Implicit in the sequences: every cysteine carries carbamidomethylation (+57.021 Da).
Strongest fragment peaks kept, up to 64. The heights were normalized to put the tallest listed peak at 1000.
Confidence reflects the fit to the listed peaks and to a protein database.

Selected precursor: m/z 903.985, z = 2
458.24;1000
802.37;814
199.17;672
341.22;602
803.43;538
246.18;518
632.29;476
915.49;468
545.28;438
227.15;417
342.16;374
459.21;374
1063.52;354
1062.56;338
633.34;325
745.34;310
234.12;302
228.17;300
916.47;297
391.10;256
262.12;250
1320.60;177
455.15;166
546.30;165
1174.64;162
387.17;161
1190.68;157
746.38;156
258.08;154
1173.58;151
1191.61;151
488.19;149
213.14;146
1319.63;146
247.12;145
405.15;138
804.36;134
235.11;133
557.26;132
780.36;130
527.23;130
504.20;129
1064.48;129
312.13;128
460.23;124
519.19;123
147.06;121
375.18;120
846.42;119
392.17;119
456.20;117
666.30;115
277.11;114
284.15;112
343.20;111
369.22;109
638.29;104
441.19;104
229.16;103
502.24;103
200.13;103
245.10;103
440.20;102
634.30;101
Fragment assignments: 147.06: y1; 246.18: y2; 458.24: y4; 545.28: y5; 632.29: y6; 802.37: y8; 915.49: y9; 1062.56: y10; 1190.68: y11; 1319.63: y12; 227.15: b2; 341.22: b3; 488.19: b4; 440.20: y4-H2O; 441.19: y4-NH3; 527.23: y5-H2O; 1173.58: y11-NH3; 199.17: a2; 745.34: b6 or y7; 459.21: y4 isotope; 546.30: y5 isotope; 803.43: y8 isotope; 916.47: y9 isotope
Interpretation: LINFEQFLGLSSPDVK
Conf.: very strong, 99%
Formula: C84H131N19O25
Monoisotopic mass: 1805.9564 Da
Source protein: Methyltransferase type 11 (Tery_1479, Q115Q6)
Protein positions: 406-421
Taxon: Trichodesmium erythraeum
Neutral mass: 1805.955 Da
Residues the ladder does not order: G9-L10, P13-D14

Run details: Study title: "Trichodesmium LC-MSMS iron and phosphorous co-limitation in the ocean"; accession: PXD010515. Biological source: Trichodesmium erythraeum IMS101. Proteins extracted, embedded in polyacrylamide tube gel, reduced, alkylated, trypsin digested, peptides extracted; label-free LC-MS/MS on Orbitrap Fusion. Conditions of this sample: strain: IMS101. Digestion: trypsin. The instrument in this experiment was Orbitrap Fusion. Fragment m/z values are accurate only to about 0.5.